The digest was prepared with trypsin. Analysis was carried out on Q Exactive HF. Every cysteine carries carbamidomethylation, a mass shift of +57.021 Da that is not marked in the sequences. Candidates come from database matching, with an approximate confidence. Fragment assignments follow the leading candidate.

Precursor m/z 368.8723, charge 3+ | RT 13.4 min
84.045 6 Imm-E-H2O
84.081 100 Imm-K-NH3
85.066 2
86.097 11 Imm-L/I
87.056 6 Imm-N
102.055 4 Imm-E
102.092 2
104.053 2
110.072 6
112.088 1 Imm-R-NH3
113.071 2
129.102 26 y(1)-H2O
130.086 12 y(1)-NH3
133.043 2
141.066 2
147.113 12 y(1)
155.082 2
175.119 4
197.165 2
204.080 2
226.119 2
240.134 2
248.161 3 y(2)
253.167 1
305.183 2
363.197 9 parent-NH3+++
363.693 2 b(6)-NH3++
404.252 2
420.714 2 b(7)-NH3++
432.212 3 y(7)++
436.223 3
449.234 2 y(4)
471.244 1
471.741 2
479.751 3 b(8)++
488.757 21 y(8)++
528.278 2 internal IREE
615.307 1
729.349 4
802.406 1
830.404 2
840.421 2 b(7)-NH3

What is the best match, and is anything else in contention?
{"KIREESNTK": "very strong, 99%"}